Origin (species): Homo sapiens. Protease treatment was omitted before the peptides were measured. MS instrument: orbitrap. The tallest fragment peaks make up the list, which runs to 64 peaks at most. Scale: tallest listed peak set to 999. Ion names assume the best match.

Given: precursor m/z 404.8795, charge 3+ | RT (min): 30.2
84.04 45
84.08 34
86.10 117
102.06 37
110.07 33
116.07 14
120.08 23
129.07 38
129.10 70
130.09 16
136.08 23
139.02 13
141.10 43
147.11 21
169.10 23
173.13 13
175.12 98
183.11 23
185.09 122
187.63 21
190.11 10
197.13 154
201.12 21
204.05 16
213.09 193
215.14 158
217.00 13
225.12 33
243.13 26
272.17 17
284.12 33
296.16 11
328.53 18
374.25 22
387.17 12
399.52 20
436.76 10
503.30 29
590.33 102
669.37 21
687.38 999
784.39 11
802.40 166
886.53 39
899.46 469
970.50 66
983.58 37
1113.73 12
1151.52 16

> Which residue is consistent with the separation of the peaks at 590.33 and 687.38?
The peaks are 97.05 apart, matching proline (P) with residue mass 97.05.

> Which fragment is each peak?
y(1) 175.12
y(3) 374.25
y(3)^2 187.63
y(5) 590.33
y(6) 687.38
y(7) 802.40
y(8) 899.46
y(9) 970.50
b(2) 243.13
y(6)-H2O 669.37
y(7)-H2O 784.39
b(2)-H2O 225.12
b(3)-H2O 296.16
a(1) 102.06
a(2) 215.14
internal AP-CO 141.10
internal AP 169.10
internal PS 185.09
internal PD 213.09
internal APD 284.12
E-H2O immonium 84.04
K-NH3 immonium 84.08
L/I immonium 86.10

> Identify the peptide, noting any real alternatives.
EIAPDPSEAKR
Probability: 0.99

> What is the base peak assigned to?
Assignment for m/z 687.38: y(6), i.e. the last 6 residues (PSEAKR), charge 1+.

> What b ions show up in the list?
b2.

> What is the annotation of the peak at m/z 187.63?
m/z 187.63 corresponds to y(3)^2, i.e. the last 3 residues (AKR), charge 2+.

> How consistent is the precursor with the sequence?
The m/z calculates to 404.8788, so the error is +1.7 ppm.